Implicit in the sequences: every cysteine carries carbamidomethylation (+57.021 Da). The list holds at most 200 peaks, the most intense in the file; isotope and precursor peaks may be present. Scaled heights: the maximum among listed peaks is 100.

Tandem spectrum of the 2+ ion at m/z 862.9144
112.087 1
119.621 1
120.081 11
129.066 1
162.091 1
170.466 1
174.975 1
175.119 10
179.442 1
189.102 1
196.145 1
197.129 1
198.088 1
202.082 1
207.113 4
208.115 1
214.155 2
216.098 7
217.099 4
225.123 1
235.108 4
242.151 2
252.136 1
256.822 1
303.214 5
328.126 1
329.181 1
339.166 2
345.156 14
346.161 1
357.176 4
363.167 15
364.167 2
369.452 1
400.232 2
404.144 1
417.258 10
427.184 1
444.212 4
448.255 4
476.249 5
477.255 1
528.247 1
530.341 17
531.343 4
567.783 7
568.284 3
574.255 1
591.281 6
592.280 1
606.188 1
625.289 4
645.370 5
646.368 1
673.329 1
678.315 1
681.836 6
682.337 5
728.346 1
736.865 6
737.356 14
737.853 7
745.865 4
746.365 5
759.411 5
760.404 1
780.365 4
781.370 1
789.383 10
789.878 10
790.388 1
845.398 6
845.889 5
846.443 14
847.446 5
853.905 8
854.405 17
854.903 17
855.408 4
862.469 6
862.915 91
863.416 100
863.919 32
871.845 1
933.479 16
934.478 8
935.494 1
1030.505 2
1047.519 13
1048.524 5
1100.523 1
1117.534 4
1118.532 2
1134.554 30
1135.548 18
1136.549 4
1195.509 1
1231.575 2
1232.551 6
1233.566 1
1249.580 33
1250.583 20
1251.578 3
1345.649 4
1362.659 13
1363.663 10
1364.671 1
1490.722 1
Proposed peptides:
1. FSQLDSNSSNDINKR | 99%
Mods: none
Formula: C70H113N23O28
Monoisotopic mass: 1723.8125 Da
Explained intensity: 94%
Bond coverage: 14 of 14
Organism: Homo sapiens
Precursor neutral mass: 1723.814 Da
Interpreted peaks: 175.119 (y1), 303.214 (y2), 417.258 (y3), 530.341 (y4), 645.370 (y5), 759.411 (y6), 846.443 (y7), 933.479 (y8), 1047.519 (y9), 1134.554 (y10), 567.783 (y10^2+), 1249.580 (y11), 625.289 (y11^2+), 1362.659 (y12), 681.836 (y12^2+), 1490.722 (y13), 745.865 (y13^2+), 789.383 (y14^2+), 235.108 (b2), 363.167 (b3), 476.249 (b4), 591.281 (b5), 678.315 (b6), 400.232 (y3-NH3), 1030.505 (y9-NH3), 1117.534 (y10-NH3), 1231.575 (y11-H2O), 1232.551 (y11-NH3), 1345.649 (y12-NH3), 673.329 (y12-NH3^2+), 736.865 (y13-H2O^2+), 737.356 (y13-NH3^2+), 780.365 (y14-H2O^2+), 217.099 (b2-H2O), 345.156 (b3-H2O), 574.255 (b5-NH3), 207.113 (a2), 448.255 (a4), 853.905 (precursor-H2O^2+), 854.405 (precursor-NH3^2+), 862.915 (precursor^2+), 198.088 (int(SQ-H2O)), 202.082 (int(SN)), 214.155 (int(QL-CO)), 216.098 (int(SQ)), 242.151 (int(QL)), 329.181 (int(SQL)), 357.176 (int(QLD)), 404.144 (int(DSNS)), 444.212 (int(SQLD)), 112.087 (Imm-R-NH3), 120.081 (Imm-F), 208.115 (a2 M+1), 346.161 (b3-H2O M+1), 364.167 (b3 M+1), 477.255 (b4 M+1), 531.343 (y4 M+1), 568.284 (y10^2+ M+1), 592.280 (b5 M+1), 646.368 (y5 M+1), 682.337 (y12^2+ M+1), 737.853 (y13-NH3^2+ M+1), 746.365 (y13^2+ M+1), 789.878 (y14^2+ M+1), 847.446 (y7 M+1), 854.903 (precursor-NH3^2+ M+1), 855.408 (precursor-NH3^2+ M+2), 863.416 (precursor^2+ M+1), 863.919 (precursor^2+ M+2), 934.478 (y8 M+1), 1048.524 (y9 M+1), 1118.532 (y10-NH3 M+1), 1135.548 (y10 M+1), 1136.549 (y10 M+2), 1250.583 (y11 M+1), 1251.578 (y11 M+2), 1363.663 (y12 M+1), 1364.671 (y12 M+2)

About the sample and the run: The sample analysed here came from Homo sapiens. Fragmentation method: HCD.